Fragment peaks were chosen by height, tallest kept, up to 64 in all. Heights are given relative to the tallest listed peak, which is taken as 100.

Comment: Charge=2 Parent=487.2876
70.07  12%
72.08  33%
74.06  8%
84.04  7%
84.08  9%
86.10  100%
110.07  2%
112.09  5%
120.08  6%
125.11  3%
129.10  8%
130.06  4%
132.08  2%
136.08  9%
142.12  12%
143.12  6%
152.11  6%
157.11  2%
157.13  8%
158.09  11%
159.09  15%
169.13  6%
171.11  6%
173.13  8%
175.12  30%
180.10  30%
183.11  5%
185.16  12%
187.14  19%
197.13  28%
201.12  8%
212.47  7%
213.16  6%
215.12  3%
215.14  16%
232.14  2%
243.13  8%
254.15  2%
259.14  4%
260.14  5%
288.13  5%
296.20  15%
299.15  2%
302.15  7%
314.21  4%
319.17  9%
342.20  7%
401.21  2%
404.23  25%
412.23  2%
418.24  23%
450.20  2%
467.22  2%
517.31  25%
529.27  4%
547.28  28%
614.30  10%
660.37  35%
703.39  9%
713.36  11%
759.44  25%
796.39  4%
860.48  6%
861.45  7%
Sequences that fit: {"LTVLEVSGR": "65%", "LTVIEVSGR": "30%"}
The I/L forms fit the peaks equally well.
Measured neutral mass: 972.561 Da
Annotation under the best match:
mz,ion
175.12,y1 +R
232.14,y2 +G
319.17,y3 +S
418.24,y4 +V
547.28,y5 +E
660.37,y6 +L
759.44,y7 +V
860.48,y8 +T
215.14,b2 +LT
314.21,b3 +V
157.11,y1-H2O
158.09,y1-NH3
215.12,y2-NH3
302.15,y3-NH3
401.21,y4-NH3
529.27,y5-H2O
197.13,b2-H2O
296.20,b3-H2O
187.14,a2
173.13,TV-CO internal
183.11,TV-H2O internal
185.16,VL-CO internal
201.12,TV internal
213.16,VL internal
243.13,LE internal
342.20,VLE internal
72.08,imm V
74.06,imm T
84.04,imm E-H2O
86.10,imm L/I
112.09,imm R-NH3

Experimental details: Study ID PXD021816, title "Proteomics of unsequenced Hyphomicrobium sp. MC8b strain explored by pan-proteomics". The sample derives from Hyphomicrobium sp. MC8b. The proteins underwent trypsin digestion. The data come from Q Exactive HF.